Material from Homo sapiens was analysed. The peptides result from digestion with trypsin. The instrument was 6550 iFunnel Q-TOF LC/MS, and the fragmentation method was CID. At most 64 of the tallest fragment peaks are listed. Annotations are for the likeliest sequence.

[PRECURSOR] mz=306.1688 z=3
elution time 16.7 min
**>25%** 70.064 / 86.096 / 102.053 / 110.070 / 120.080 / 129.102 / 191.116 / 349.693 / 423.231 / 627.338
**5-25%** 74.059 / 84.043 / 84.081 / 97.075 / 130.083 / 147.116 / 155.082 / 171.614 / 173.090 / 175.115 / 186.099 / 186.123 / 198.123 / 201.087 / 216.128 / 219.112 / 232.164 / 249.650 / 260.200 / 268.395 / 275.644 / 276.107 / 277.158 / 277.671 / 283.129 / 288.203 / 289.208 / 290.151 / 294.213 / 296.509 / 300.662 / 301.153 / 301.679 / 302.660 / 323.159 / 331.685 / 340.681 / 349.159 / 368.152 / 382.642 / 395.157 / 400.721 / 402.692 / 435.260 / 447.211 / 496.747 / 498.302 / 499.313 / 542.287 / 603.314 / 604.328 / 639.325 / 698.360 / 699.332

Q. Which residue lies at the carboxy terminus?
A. Lysine (K).

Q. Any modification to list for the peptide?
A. No, none.

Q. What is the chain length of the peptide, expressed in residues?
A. 8 residues long.

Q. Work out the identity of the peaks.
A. 74.059 (y1^2 +K), 260.200 (y2 +I), 498.302 (y4 +TH), 627.338 (y5 +E), 349.693 (y6^2 +A), 423.231 (y7^2 +F), 219.112 (b2 +AF), 290.151 (b3 +A), 129.102 (y1-H2O), 191.116 (a2), 173.090 (AE-CO internal), 201.087 (AE internal), 84.043 (imm E-H2O), 84.081 (imm K-NH3), 86.096 (imm L/I), 102.053 (imm E), 110.070 (imm H), 120.080 (imm F)

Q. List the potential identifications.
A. AFAETHIK
Confidence: firm
Other contenders: -

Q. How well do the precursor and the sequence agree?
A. The calculated value is m/z 306.1677, and the resulting error is +3.4 ppm.